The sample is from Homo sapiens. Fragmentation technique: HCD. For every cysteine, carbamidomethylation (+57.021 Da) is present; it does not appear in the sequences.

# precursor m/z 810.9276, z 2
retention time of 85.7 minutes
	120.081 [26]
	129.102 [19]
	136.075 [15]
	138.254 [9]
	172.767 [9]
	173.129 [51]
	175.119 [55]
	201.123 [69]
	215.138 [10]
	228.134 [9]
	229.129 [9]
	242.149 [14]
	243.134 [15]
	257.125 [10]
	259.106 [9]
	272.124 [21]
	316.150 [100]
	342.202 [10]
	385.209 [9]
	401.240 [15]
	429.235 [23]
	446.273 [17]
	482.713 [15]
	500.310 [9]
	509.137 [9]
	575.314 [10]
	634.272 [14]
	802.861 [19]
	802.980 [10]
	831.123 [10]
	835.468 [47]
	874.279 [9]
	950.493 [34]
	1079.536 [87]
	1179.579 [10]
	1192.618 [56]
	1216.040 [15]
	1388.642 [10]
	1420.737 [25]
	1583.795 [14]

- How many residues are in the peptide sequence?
  The peptide has 14 residues.

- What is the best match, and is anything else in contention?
  SLDLIEDFLELASR
Probability correct: 99%

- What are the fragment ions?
  175.119 is y1, 446.273 is y4, 575.314 is y5, 835.468 is y7, 950.493 is y8, 1079.536 is y9, 1192.618 is y10, 1420.737 is y12, 201.123 is b2, 316.150 is b3, 429.235 is b4, 173.129 is a2, 401.240 is a4, 215.138 is int(IE-CO), 243.134 is int(IE), 342.202 is int(LDL), 120.081 is imm. F

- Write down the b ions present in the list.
  b2, b3 and b4.

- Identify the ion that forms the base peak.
  m/z 316.150 is labelled b3, which refers to the first 3 residues (SLD), charge 1+.

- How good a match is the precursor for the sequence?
  m/z (calc) = 810.9276; error = 0.0 ppm.